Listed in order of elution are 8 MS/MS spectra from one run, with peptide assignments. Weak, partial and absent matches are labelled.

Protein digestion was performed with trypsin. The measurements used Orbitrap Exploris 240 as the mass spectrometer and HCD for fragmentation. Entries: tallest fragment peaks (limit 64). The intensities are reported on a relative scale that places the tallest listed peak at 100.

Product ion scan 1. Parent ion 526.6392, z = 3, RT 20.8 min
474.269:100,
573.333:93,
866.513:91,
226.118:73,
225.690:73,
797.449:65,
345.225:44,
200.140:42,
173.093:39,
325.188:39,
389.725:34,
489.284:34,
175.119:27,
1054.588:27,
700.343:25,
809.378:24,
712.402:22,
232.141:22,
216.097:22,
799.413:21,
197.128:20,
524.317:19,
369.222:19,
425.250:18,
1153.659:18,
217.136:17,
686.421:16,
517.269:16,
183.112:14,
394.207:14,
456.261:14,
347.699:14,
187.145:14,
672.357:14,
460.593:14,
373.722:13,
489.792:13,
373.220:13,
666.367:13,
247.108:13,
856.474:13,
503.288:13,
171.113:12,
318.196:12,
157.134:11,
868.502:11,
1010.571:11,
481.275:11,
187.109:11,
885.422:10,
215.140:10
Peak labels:
- 171.113: internal-IG
- 175.119: y1
- 183.112: b2-NH3
- 187.109: internal-VS
- 197.128: internal-T(-18.01)L
- 200.140: b2
- 226.118: internal-PQ
- 232.141: y2
- 325.188: internal-PQV
- 345.225: y3
- 347.699: b7-H2O²⁺
- 425.250: b4
- 456.261: y4-H2O
- 474.269: y4
- 503.288: b10²⁺
- 524.317: b5
- 573.333: y5
- 686.421: y6
- 712.402: b7
- 866.513: y8
- 1054.588: y10
- 1153.659: y11
Rank 1: KAPQVSTPT(-18.01)LVEIGR
P(correct): 85%

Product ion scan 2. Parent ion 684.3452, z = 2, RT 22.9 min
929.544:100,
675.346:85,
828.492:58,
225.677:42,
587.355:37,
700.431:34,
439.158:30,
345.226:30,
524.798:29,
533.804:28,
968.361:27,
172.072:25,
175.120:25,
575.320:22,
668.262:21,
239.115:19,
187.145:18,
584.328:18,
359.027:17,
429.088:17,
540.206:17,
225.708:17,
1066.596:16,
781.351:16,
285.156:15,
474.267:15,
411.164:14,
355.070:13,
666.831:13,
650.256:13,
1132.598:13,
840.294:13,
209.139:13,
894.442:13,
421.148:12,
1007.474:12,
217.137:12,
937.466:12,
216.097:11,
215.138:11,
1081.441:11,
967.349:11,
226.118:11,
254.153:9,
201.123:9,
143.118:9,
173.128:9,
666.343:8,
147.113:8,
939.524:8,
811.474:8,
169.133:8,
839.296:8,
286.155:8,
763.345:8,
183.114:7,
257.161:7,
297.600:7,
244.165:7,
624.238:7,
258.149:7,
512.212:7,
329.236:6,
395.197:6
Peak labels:
- 175.120: y1
- 239.115: internal-TH
- 345.226: y3
- 411.164: a4
- 421.148: b4-H2O
- 439.158: b4
- 474.267: y4
- 512.212: a5
- 524.798: y9-H2O²⁺
- 533.804: y9²⁺
- 540.206: b5
- 575.320: y10-H2O²⁺
- 584.328: y10²⁺
- 587.355: y5
- 650.256: b6-H2O
- 668.262: b6
- 675.346: precursor-H2O²⁺
- 700.431: y6
- 763.345: b7-H2O
- 781.351: b7
- 811.474: y7-NH3
- 828.492: y7
- 894.442: b8
- 929.544: y8
- 1066.596: y9
Rank 1: (+27.99)-GDTHTQILEGLR
P(correct): 85%

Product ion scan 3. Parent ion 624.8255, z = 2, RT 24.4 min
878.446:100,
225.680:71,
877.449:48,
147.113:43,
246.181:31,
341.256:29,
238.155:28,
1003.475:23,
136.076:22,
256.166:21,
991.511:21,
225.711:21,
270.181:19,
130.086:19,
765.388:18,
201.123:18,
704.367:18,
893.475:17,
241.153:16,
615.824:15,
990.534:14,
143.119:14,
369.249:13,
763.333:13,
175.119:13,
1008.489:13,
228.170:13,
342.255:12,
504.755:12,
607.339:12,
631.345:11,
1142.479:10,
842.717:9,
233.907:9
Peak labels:
- 130.086: y1-NH3
- 147.113: y1
- 228.170: y2-H2O
- 241.153: b2
- 246.181: y2
- 504.755: y8²⁺
- 615.824: precursor-H2O²⁺
- 631.345: b5
- 765.388: y6
- 893.475: y7
- 1003.475: b8
- 1008.489: y8
Rank 1: (+27.99)-LVDKFQEDVK
P(correct): 85%

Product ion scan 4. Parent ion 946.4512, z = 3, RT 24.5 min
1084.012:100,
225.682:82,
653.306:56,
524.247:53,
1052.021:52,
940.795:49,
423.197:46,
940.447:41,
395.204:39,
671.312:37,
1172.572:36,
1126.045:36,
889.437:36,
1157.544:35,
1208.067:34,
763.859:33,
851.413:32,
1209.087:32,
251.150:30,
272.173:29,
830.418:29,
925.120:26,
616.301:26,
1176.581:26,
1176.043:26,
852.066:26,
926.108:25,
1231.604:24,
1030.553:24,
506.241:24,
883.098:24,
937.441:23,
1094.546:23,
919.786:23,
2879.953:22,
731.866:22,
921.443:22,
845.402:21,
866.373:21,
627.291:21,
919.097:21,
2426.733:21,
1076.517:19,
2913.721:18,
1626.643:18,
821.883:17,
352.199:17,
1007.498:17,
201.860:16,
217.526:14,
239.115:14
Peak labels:
- 272.173: y2
- 352.199: internal-IHT
- 395.204: a4
- 423.197: b4
- 506.241: b5-H2O
- 524.247: b5
- 616.301: y11²⁺
- 653.306: b6-H2O
- 671.312: b6
- 731.866: y14-CH4SO²⁺
- 763.859: y14²⁺
- 830.418: y8-CH4SO
- 889.437: y17-CH4SO²⁺
- 921.443: y17²⁺
- 925.120: precursor-CH4SO³⁺
- 940.447: precursor-H2O³⁺
- 1007.498: y9
- 1052.021: y20-CH4SO²⁺
- 1076.517: y10-H2O
- 1084.012: y20²⁺
- 1094.546: y10
- 1157.544: y21²⁺
- 1208.067: y22²⁺
- 1231.604: y11
Rank 1: GDIHTFPLDLSN(+0.98)SAHHSLSSM(+15.99)MAVPR
P(correct): 45%
Close rivals: GDIHTFPLDLSN(+0.98)SAHHSLSSMM(+15.99)AVPR (40%)

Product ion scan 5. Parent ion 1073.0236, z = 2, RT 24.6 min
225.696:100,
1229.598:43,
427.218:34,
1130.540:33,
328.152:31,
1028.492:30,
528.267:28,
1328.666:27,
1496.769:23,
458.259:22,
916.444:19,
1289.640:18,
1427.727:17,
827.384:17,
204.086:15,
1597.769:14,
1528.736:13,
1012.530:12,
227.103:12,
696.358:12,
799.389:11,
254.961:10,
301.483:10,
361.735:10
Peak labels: none made
Rank 1: no peptide assigned

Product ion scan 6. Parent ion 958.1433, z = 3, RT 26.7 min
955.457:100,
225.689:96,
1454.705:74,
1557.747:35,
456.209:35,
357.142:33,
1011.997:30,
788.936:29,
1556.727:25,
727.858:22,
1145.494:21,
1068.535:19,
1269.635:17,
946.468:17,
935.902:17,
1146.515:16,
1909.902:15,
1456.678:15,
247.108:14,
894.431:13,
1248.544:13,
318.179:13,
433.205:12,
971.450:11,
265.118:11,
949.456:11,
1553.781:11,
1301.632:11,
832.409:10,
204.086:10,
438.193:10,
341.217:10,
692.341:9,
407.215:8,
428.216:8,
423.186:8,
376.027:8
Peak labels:
- 247.108: b2-H2O
- 265.118: b2
- 318.179: y3
- 341.217: internal-QVL
- 357.142: internal-PSGD
- 423.186: b4
- 433.205: y4
- 456.209: internal-PSGDV
- 727.858: y13²⁺
- 832.409: b8-H2O
- 955.457: y18²⁺
- 971.450: y9
- 1011.997: y19²⁺
- 1068.535: y20²⁺
- 1145.494: y10
- 1301.632: b13-H2O
- 1454.705: y13
- 1553.781: y14
- 1909.902: y18
Rank 1: YTASSQVLLPSGDVPLVC(+71.04)TVNHSN(+0.98)GNK
P(correct): 85%

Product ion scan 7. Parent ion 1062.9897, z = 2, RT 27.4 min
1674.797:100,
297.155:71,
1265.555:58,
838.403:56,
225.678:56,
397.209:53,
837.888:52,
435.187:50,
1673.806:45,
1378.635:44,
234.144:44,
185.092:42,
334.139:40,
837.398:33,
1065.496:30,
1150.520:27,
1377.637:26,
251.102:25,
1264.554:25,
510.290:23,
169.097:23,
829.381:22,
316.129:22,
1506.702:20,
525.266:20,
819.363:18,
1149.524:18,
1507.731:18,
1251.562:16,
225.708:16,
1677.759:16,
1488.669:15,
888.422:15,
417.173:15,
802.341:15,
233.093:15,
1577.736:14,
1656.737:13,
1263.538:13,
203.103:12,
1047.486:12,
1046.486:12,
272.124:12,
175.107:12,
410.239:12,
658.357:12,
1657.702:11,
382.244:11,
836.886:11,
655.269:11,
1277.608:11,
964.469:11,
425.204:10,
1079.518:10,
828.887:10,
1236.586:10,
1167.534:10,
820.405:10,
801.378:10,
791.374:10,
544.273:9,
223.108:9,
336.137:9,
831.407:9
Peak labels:
- 223.108: a2
- 233.093: b2-H2O
- 234.144: y2
- 251.102: b2
- 272.124: internal-ST(-18.01)T
- 297.155: internal-PAQ
- 316.129: b3-H2O
- 334.139: b3
- 397.209: y3
- 410.239: internal-PAQL
- 417.173: b4-H2O
- 435.187: b4
- 510.290: y4
- 525.266: internal-PAQLD
- 836.886: y15-H2O²⁺
- 964.469: y8
- 1046.486: b10
- 1047.486: b10 13C
- 1263.538: y11-H2O
Rank 1: YST(-18.01)TPAQLDSDGSYFLYSK
P(correct): 25%
Close rivals: YSTTPAQLD(-18.01)SDGSYFLYSK (10%)

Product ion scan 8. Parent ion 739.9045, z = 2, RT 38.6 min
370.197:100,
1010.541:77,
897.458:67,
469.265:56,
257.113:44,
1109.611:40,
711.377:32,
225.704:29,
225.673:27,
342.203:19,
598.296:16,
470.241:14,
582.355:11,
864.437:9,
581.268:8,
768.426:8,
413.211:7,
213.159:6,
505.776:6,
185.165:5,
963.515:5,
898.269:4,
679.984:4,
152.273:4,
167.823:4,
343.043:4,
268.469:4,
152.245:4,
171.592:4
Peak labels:
- 185.165: internal-VL-CO
- 213.159: internal-VL
- 257.113: b2
- 342.203: a3
- 370.197: b3
- 413.211: y3
- 469.265: b4
- 470.241: y4
- 505.776: y8²⁺
- 581.268: y5-NH3
- 582.355: b5
- 598.296: y5
- 711.377: y6
- 768.426: b6
- 897.458: y7
- 1010.541: y8
- 1109.611: y9
Rank 1: (+27.99)-EVLVLWLQGHEK
P(correct): 90%